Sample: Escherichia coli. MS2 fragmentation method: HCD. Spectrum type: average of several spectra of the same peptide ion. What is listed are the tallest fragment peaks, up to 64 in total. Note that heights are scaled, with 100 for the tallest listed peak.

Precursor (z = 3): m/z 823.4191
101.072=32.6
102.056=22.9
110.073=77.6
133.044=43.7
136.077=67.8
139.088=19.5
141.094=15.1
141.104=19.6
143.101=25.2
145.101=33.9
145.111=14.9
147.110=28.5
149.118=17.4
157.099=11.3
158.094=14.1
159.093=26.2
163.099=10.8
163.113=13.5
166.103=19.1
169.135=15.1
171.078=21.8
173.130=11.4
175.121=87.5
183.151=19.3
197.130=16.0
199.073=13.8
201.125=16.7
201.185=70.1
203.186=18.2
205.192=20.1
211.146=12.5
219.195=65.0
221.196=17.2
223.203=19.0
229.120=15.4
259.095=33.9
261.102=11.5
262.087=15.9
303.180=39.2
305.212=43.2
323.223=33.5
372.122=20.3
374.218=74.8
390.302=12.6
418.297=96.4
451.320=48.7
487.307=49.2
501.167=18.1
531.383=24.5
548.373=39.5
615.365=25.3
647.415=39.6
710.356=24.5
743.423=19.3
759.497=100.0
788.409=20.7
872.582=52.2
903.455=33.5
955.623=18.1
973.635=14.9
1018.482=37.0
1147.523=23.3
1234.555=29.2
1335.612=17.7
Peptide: (+304.21)-ILDLLTC(+57.02)TSEDC(+57.02)QQLAQR [firm, 99%]
PTMs: an iTRAQ 8-plex tag on the N-terminus, carbamidomethylation on C7 and carbamidomethylation on C12
Backbone bonds with an ion: 16 of 17
Assigned peaks:
175.121  y1
303.180  y2
374.218  y3
487.307  y4
615.365  y5
743.423  y6
903.455  y7
1018.482  y8
1147.523  y9
1234.555  y10
1335.612  y11
418.297  b1
531.383  b2
759.497  b4
872.582  b5
973.635  b6
158.094  y1-17
955.623  b6-18
390.302  a1
101.072  imm. Q
102.056  imm. E
133.044  imm. C(cam)
305.212  whole tag